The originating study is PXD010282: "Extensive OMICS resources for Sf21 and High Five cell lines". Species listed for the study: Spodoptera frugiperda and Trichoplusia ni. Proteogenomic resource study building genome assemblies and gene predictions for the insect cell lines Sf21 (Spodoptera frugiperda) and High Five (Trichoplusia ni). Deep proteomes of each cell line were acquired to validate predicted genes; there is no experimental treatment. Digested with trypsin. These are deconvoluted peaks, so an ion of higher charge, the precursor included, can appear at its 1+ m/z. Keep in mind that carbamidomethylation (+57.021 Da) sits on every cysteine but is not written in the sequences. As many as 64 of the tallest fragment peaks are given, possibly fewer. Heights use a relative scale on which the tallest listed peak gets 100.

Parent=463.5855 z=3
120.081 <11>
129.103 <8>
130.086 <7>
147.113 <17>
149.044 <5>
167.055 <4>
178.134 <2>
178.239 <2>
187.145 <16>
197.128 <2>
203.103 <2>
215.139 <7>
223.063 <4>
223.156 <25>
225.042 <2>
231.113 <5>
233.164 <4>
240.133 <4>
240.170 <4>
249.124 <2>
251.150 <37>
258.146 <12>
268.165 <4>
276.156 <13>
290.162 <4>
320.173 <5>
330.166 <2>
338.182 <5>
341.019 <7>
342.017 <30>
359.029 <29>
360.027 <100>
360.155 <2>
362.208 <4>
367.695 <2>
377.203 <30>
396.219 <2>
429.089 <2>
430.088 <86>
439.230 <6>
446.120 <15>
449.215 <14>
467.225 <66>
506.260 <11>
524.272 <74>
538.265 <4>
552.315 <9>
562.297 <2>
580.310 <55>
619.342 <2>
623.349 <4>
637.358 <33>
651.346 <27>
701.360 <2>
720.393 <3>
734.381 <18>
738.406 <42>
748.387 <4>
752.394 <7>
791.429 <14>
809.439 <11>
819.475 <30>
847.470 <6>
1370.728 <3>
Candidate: HISELATLFTEK - secure, 99%
Elemental formula: C63H101N15O20; Intensity explained: 64%; Order taken from the database: H1-I2
Labelled peaks:
120.081 <11> "immonium F"
129.103 <8> "y1-H2O"
130.086 <7> "y1-NH3"
147.113 <17> "y1"
149.044 <5> "n/a"
167.055 <4> "n/a"
178.134 <2> "n/a"
178.239 <2> "n/a"
187.145 <16> "internal TL-CO"
197.128 <2> "internal TL-H2O"
203.103 <2> "n/a"
215.139 <7> "internal TL"
223.063 <4> "n/a"
223.156 <25> "a2"
225.042 <2> "n/a"
231.113 <5> "internal FT-H2O"
233.164 <4> "n/a"
240.133 <4> "n/a"
240.170 <4> "n/a"
249.124 <2> "internal FT"
251.150 <37> "b2"
258.146 <12> "y2-H2O"
268.165 <4> "n/a"
276.156 <13> "y2"
290.162 <4> "n/a"
320.173 <5> "b3-H2O"
330.166 <2> "internal ISE"
338.182 <5> "b3"
341.019 <7> "n/a"
342.017 <30> "n/a"
359.029 <29> "n/a"
360.027 <100> "n/a"
360.155 <2> "n/a"
362.208 <4> "internal TLF"
367.695 <2> "b7-H2O++"
377.203 <30> "y3"
396.219 <2> "y7-H2O++"
429.089 <2> "n/a"
430.088 <86> "n/a"
439.230 <6> "a4"
446.120 <15> "n/a"
449.215 <14> "b4-H2O"
467.225 <66> "b4"
506.260 <11> "y4-H2O"
524.272 <74> "y4"
538.265 <4> "n/a"
552.315 <9> "a5"
562.297 <2> "b5-H2O"
580.310 <55> "b5"
619.342 <2> "y5-H2O"
623.349 <4> "a6"
637.358 <33> "y5"
651.346 <27> "b6"
701.360 <2> "n/a"
720.393 <3> "y6-H2O"
734.381 <18> "b7-H2O"
738.406 <42> "y6"
748.387 <4> "n/a"
752.394 <7> "b7"
791.429 <14> "y7-H2O"
809.439 <11> "y7"
819.475 <30> "n/a"
847.470 <6> "b8-H2O"
1370.728 <3> "n/a"